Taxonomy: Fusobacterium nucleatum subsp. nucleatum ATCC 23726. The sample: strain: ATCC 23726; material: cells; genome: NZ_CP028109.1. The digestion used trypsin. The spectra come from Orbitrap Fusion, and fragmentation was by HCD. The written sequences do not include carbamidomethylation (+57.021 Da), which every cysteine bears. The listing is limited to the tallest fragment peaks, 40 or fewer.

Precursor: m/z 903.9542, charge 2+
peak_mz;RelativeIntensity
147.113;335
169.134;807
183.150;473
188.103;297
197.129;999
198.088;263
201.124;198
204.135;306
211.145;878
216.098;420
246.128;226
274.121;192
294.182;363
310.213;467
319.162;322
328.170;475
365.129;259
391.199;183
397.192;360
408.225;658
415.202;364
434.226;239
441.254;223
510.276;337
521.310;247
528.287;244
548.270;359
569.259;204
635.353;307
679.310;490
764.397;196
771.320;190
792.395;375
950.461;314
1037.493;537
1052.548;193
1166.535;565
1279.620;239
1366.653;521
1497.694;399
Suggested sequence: IPVMSIESGEENINFK
Estimated confidence: confident, 99%
Modifications: none
Chemical formula: C79H127N19O27S
Precursor error: +3.8 ppm
Backbone bonds with an ion: 13 of 15
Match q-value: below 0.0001
Source protein: Phenylalanine--tRNA ligase beta subunit (pheT, Q8RHB5)
Protein positions: 479-494
Protein's organism: Fusobacterium nucleatum
Measured neutral mass: 1805.894 Da
Order not shown by the fragments: I1-P2, G9-E10
Labelled peaks:
147.113 y1 +K
294.182 y2 +F
408.225 y3 +N
521.310 y4 +I
635.353 y5 +N
764.397 y6 +E
950.461 y8 +GE
1037.493 y9 +S
1166.535 y10 +E
1279.620 y11 +I
1366.653 y12 +S
1497.694 y13 +M
211.145 b2 +IP
310.213 b3 +V
441.254 b4 +M
528.287 b5 +S
391.199 y3-NH3
510.276 b5-H2O
183.150 a2
169.134 PV-CO internal
197.129 PV internal
201.124 SI internal
328.170 PVM internal
415.202 PVMS internal
Likely co-fragmented peptide: NTYGTGCFLLMNTGEK (2+, m/z 903.41): b2 216.098, y4 434.226, y5 548.270, y6 679.310, y7 792.395, y9 1052.548